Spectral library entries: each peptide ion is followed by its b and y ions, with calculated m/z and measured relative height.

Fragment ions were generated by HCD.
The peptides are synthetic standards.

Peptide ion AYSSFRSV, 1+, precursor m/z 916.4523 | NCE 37
799.37 / 195 = b7
712.34 / 369 = b6
682.35 / 131 = y6
556.24 / 108 = b5
361.22 / 145 = y3
322.14 / 376 = b3
235.11 / 999 = b2

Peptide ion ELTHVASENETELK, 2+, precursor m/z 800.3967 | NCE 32
1453.68 / 60 = b13
1340.60 / 96 = b12
1256.61 / 121 = y11
1211.55 / 55 = b11
1119.55 / 560 = y10
1110.51 / 69 = b10
1020.48 / 999 = y9
981.46 / 46 = b9
949.45 / 262 = y8
867.42 / 60 = b8
862.42 / 72 = y7
733.37 / 107 = y6
679.33 / 166 = y12^2
651.35 / 77 = b6
628.81 / 371 = y11^2
619.33 / 53 = y5
580.31 / 261 = b5
555.76 / 63 = b10^2
490.29 / 142 = y4
481.24 / 341 = b4
389.24 / 70 = y3
260.20 / 249 = y2
243.13 / 89 = b2
147.11 / 180 = y1

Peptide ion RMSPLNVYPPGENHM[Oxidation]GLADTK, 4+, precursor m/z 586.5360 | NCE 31
1382.64 / 13 = y13
1285.58 / 35 = y12
961.49 / 97 = b8
798.43 / 405 = b7
773.35 / 87 = y14^2
751.37 / 31 = y7
699.36 / 599 = b6
691.82 / 999 = y13^2
643.30 / 311 = y12^2
604.33 / 29 = y6
594.77 / 34 = y11^2
585.32 / 174 = b5
481.25 / 10 = b8^2
472.23 / 26 = b4
461.55 / 131 = y13^3
434.22 / 34 = y4
429.20 / 23 = y12^3
399.72 / 108 = b7^2
376.19 / 13 = y7^2
375.18 / 94 = b3
363.19 / 33 = y3
350.18 / 74 = b6^2
293.16 / 41 = b5^2
248.16 / 290 = y2
236.62 / 28 = b4^2
147.11 / 83 = y1

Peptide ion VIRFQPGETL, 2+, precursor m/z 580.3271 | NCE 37
1060.58 / 17 = y9
1028.55 / 54 = b9
947.49 / 97 = y8
927.50 / 715 = b8
798.46 / 310 = b7
644.39 / 999 = b5
399.73 / 50 = b7^2
371.22 / 26 = b6^2
369.26 / 226 = b3
322.70 / 65 = b5^2
233.15 / 493 = y2
213.16 / 53 = b2
132.10 / 256 = y1

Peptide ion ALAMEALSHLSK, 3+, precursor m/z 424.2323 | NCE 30
1086.56 / 14 = y10
1015.52 / 61 = y9
884.48 / 999 = y8
755.44 / 865 = y7
684.40 / 468 = y6
600.33 / 9 = y11^2
571.32 / 590 = y5
543.78 / 278 = y10^2
516.25 / 26 = b5
508.27 / 343 = y9^2
484.29 / 226 = y4
442.75 / 126 = y8^2
378.22 / 93 = y7^2
347.23 / 179 = y3
342.71 / 51 = y6^2
286.16 / 14 = y5^2
256.17 / 148 = b3
242.65 / 12 = y4^2
234.14 / 210 = y2
185.13 / 830 = b2
147.11 / 126 = y1

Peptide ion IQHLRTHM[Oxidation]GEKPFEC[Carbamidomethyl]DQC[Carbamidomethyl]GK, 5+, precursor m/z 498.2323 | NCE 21
767.28 / 250 = y6
727.81 / 123 = y12^2
708.66 / 123 = b17^3
665.98 / 512 = b16^3
634.77 / 32 = y10^2
627.63 / 248 = b15^3
607.25 / 628 = y5
574.29 / 807 = b14^3
534.55 / 471 = y13^3
531.28 / 162 = b13^3
492.22 / 699 = y4
443.75 / 487 = b7^2
407.20 / 57 = b10^3
384.14 / 330 = y6^2
379.21 / 40 = b3
364.16 / 999 = y3
345.18 / 212 = b8^3
304.13 / 80 = y5^2
296.17 / 69 = b7^3
246.62 / 83 = y4^2
242.15 / 234 = b2
204.13 / 316 = y2
182.59 / 59 = y3^2
147.11 / 62 = y1